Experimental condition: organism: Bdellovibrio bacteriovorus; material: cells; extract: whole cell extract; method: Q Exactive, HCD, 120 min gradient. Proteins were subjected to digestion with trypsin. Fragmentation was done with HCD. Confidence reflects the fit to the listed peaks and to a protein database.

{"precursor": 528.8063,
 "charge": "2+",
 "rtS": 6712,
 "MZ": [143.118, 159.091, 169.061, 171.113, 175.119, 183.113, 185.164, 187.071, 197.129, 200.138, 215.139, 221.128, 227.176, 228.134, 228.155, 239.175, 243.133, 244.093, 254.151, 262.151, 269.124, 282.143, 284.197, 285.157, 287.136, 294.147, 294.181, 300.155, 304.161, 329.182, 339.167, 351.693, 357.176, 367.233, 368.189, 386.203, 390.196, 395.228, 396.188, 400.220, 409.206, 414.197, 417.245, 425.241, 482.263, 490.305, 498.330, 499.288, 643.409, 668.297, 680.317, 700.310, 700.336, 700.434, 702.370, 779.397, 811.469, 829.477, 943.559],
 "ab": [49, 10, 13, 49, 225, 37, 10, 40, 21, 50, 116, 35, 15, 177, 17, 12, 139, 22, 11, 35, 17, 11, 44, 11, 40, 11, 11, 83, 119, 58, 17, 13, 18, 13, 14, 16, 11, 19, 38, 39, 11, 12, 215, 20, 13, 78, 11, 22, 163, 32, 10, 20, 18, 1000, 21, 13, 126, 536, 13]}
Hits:
1. GGLEGLLIER | 99%
Monoisotopic mass: 1055.5975 Da
Precursor error: +0.5 ppm
Cleavages seen: 6 of 9
Protein match: Rhodanese domain-containing protein (Bd0460, Q6MQK6)
Organism: Bdellovibrio bacteriovorus
Stretches of unproven order: G1-L3
Marked peaks:
int GL-CO 143.12
int EG-H2O 169.06
int GL 171.11
y1 175.12
int EG 187.07
a3 200.14
int LE-CO 215.14
int LL 227.18
b3 228.13
int LE 243.13
int GLE-H2O 282.14
int GLL 284.20
y2-NH3 287.14
int GLE 300.16
y2 304.16
a4 329.18
b4-H2O 339.17
b4 357.18
a5 386.20
b5-H2O 396.19
y3-NH3 400.22
b5 414.20
y3 417.25
y5 643.41
y6 700.43
y7-H2O 811.47
y7 829.48